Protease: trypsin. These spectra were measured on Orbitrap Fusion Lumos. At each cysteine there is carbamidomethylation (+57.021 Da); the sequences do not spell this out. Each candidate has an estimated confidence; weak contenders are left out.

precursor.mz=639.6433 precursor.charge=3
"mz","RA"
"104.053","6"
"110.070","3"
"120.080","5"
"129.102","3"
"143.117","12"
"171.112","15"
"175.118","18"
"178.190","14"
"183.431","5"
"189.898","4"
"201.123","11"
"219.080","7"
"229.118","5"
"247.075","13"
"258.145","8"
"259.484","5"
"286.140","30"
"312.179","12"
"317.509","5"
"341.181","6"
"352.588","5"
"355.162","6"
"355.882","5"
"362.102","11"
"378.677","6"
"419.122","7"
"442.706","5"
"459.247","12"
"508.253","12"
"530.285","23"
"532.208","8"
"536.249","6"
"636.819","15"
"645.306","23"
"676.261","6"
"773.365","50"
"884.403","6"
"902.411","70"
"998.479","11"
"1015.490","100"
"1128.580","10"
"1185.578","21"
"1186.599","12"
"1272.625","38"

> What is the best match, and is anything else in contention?
LGDMDLSGILEQDAFHR
Est. probability: 99%
Close rivals: none

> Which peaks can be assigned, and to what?
y1: 175.118
y2: 312.179
y3: 459.247
y4: 530.285
y5: 645.306
y6: 773.365
y7: 902.411
y8: 1015.490
y8++: 508.253
y9: 1128.580
y10: 1185.578
y11++: 636.819
b2: 171.112
b3: 286.140
b5: 532.208
b12: 1272.625
y6-NH3++: 378.677
y7-H2O++: 442.706
y8-NH3: 998.479
b9-H2O: 884.403
a2: 143.117
a3: 258.145
LS internal: 201.123
DM-CO internal: 219.080
DL internal: 229.118
DM internal: 247.075
DMD internal: 362.102
GDMD internal: 419.122
imm(M): 104.053
imm(H): 110.070
imm(F): 120.080

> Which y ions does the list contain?
y1, y2, y3, y4, y5, y6, y7, y8, y9, y10 and y11.

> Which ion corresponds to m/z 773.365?
Assignment for m/z 773.365: y6, i.e. the last 6 residues (QDAFHR), charge 1+.

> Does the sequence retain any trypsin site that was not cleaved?
It has none.